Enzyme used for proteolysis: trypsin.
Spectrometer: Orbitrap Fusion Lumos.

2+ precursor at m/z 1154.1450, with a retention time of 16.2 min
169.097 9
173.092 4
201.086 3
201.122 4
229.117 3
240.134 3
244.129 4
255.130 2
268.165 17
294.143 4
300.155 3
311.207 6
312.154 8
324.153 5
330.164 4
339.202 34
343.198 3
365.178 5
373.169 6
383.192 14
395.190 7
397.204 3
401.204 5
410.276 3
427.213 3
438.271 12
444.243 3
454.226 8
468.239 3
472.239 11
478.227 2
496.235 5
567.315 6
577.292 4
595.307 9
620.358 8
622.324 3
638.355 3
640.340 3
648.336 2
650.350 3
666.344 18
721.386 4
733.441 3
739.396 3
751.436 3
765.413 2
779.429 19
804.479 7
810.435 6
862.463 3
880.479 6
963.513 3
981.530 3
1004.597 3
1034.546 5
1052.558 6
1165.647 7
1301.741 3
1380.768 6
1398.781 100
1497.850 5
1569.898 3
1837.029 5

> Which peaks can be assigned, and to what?
- y14, 1398.781
- int APAV, 339.202
- int PAV, 268.165
- b4-H2O, 383.192
- int PAVAV, 438.271
- b5, 472.239
- int AP, 169.097
- int PPEATV, 595.307
- b5-H2O, 454.226
- y6, 620.358
- b3-H2O, 312.154
- int PPEA, 395.190
- y8, 804.479
- b9, 810.435
- y14-H2O, 1380.768
- y15, 1497.850
- int PPEAT, 496.235
- b4, 401.204
- int PPE, 324.153
- b8-H2O, 721.386
- int TAA, 244.129
- int TA, 173.092
- b3, 330.164
- a2, 201.122
- y13, 1301.741
- int VTAA, 343.198
- b2, 229.117
- y10, 1004.597
- y7, 733.441
- a5, 444.243
- int AAP, 240.134
- int EA, 201.086
- b8, 739.396
- b7-H2O, 622.324

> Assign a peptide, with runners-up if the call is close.
1. EVTAAPAVAVPPEATVAITTALSK, 0.99

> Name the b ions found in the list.
b2, b3, b4, b5, b8 and b9.

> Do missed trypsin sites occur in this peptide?
None present.

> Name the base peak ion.
Ion y14 is the peak at m/z 1398.781: the last 14 residues (PPEATVAITTALSK), charge 1+.

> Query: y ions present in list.
y6, y7, y8, y10, y13, y14 and y15.